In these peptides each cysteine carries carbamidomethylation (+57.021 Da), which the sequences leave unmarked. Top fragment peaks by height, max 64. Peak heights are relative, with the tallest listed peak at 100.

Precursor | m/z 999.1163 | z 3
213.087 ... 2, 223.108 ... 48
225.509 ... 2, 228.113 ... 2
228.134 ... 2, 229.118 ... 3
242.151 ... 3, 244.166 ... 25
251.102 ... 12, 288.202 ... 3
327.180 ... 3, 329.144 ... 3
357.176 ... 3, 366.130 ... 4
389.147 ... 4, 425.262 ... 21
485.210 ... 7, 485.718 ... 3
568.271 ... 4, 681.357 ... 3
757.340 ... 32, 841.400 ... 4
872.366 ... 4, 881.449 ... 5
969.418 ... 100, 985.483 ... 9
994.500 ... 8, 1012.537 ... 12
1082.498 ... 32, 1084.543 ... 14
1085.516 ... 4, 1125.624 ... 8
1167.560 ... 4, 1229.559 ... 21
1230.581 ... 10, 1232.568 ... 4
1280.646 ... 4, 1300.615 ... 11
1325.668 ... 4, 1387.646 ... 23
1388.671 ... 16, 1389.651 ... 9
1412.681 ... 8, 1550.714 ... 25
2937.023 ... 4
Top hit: SYDSGSFTIMQEVYSAFLPDGCDHLR
Probability: 90%
Competing matches: none found
Precursor mass error: +3.6 ppm
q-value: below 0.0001
From protein: Gem-associated protein 5 (GEMIN5, Q8TEQ6)
Species: Homo sapiens
Ions assigned:
ion	m/z
int(PD)	213.087
a2	223.108
int(EV)	229.118
b2	251.102
y2	288.202
int(QEV)	357.176
b3	366.130
int(MQE)	389.147
y3	425.262
y8(2+)	485.210
y6	757.340
y7	872.366
y8	969.418
y9	1082.498
y10	1229.559
y11	1300.615
y12	1387.646
y13	1550.714

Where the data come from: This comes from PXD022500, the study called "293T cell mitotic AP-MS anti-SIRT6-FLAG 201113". Species sampled: Homo sapiens. Recorded for this sample: strain: HEK293T; material: cells; treatment: paclitaxel (mitotic arrest); time: mitosis; medium: DMEM with 10% fetal bovine serum; extract: anti-FLAG immunoprecipitation, in-gel digest. Enzymatic digestion was performed using trypsin. These are HCD spectra acquired on Q Exactive HF.